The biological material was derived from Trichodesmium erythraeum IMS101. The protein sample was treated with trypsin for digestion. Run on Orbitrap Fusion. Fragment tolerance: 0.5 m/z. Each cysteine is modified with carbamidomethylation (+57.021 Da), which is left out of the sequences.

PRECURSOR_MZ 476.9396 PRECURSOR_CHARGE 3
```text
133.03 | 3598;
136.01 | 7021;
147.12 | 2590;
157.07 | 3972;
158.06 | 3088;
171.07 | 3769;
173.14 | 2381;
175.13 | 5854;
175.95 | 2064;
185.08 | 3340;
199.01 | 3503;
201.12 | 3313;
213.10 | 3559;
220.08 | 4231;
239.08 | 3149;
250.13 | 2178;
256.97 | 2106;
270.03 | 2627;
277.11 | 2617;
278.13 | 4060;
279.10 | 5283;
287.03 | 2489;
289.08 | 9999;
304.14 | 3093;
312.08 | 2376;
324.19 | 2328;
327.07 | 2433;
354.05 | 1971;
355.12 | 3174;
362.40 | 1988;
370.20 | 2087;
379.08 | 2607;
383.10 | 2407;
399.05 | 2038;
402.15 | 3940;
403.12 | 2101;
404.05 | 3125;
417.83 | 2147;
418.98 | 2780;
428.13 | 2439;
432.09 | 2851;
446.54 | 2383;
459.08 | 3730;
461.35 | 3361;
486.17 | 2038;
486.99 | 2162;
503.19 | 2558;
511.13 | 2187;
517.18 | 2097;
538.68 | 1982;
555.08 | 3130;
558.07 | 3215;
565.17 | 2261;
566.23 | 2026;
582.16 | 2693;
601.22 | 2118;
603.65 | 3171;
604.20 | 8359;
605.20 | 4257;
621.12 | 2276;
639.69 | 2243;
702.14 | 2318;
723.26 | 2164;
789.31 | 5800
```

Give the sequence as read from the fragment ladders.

The precursor appears at m/z 476.9396 with charge 3+; its neutral mass is 1427.797 Da.

y ladder (C-terminus first), start = water + proton (19.018):
y1 175.13: +156.11 = R
y2 289.08: +113.95 = N
y3 404.05: +114.97 = D
y4 503.19: +99.14 = V
y5 604.20: +101.01 = T
Gap from the last y ion to MH+: 824.60 = a gap, not read here

We read the b series from the N-terminus, starting from a proton (1.007):
b2 199.01: +198.00 = a gap that fits P + T, or V + V (order open)
b3 270.03: +71.02 = A
b4 383.10: +113.07 = L/I

b 383.10 plus y 604.20 differs from the neutral mass plus two protons by 442.51 = a gap, not read here

The steps fix [198.00 Da]AL[442.51 Da]TVDNR, where a mass stands for residues that they leave open. Leu and Ile weigh the same, so both are written L.

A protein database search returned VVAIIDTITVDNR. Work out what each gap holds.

- VV: calculated 198.137, observed 198.00
- IDTI: calculated 442.243, observed 442.51
Whole peptide: calculated 1427.798 Da, measured 1427.797.

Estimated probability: 99%
Assignments:
171.07 a2
175.13 y1
199.01 b2
270.03 b3
289.08 y2
383.10 b4
404.05 y3
486.17 y4-NH3
503.19 y4
604.20 y5
605.20 y5 13C